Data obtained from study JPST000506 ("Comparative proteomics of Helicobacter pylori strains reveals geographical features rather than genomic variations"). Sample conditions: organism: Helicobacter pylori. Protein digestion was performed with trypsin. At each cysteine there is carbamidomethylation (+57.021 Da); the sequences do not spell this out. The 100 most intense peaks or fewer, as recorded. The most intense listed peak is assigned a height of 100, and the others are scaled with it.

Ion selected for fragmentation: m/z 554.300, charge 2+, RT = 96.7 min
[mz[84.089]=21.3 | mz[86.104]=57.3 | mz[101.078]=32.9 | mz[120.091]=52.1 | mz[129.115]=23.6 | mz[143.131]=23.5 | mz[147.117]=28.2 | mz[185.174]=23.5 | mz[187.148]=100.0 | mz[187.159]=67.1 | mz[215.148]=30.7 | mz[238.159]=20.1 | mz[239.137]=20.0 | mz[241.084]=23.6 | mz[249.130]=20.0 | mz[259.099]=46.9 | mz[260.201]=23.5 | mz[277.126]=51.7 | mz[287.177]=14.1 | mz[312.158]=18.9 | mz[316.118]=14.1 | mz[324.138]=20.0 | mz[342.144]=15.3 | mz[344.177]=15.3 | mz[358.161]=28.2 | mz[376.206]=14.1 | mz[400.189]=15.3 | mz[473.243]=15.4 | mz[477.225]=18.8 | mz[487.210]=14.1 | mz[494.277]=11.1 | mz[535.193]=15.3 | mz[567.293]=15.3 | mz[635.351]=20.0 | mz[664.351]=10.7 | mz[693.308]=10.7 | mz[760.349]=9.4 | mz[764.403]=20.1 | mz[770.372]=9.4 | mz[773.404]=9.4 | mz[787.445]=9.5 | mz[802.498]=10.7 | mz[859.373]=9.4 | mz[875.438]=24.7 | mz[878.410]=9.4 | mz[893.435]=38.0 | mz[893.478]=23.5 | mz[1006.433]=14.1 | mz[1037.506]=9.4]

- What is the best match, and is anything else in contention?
  1) TLEEVFEIK	0.99

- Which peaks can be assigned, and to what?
  y_1 147.117, a_2 187.148, b_2 215.148, y_2 260.201, b_3 344.177, int(EEV) 358.161, b_4 473.243, y_5 635.351, y_6 764.403, y_7-H2O 875.438, y_7 893.478

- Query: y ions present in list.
  y1, y2, y5, y6 and y7.

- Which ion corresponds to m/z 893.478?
  At m/z 893.478 the ion is y_7, which denotes the last 7 residues (EEVFEIK), charge 1+.

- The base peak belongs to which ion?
  Assignment for m/z 187.148: a_2, i.e. the first 2 residues (TL), charge 1+, minus CO.